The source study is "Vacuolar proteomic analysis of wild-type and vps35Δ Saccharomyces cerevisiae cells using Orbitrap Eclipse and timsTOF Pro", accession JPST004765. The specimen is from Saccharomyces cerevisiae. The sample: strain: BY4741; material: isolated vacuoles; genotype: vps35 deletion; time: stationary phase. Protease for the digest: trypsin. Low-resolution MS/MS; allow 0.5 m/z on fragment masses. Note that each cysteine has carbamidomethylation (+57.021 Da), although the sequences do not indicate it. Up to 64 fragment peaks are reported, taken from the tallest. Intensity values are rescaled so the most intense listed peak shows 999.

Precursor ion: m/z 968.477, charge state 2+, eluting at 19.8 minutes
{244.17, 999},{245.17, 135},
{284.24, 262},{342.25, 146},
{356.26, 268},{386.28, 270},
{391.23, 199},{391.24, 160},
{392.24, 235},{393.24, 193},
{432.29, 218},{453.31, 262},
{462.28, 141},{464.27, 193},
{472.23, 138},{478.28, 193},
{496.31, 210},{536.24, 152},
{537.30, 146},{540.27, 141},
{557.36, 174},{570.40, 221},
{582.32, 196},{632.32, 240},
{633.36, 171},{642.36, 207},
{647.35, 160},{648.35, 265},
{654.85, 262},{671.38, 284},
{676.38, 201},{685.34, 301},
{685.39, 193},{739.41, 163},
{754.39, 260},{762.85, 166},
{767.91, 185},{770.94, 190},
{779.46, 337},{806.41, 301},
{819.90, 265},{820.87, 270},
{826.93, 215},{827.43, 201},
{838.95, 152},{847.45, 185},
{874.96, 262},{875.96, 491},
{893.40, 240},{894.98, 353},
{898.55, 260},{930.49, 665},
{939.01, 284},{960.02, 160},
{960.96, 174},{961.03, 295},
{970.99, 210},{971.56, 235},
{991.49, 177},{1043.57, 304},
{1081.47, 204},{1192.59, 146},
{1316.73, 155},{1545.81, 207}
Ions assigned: 244.17 [y_2+], 391.23 [y_3+], 462.28 [y_4+], 779.46 [y_7+], 893.40 [y_8+], 826.93 [y_15++], 284.24 [b_3+], 496.31 [b_5+], 930.49 [b_9+], 1043.57 [b_10+], 1545.81 [b_15+], 647.35 [y_6-NH3+], 478.28 [b_5-H2O+], 676.38 [b_7-H2O+], 685.34 [b_13-H2O++]
Peptide candidates:
* GILPDTPHVINDDSAFPQ (99%)
Modifications: none | Theoretical neutral mass: 1934.9374 Da | Intensity explained: 30% | Bonds covered: 8 of 17 | Source protein: DUB-associated factor 1 (DUF1, Q99247) | Taxon: Saccharomyces cerevisiae | Termini: one end was not made by the enzyme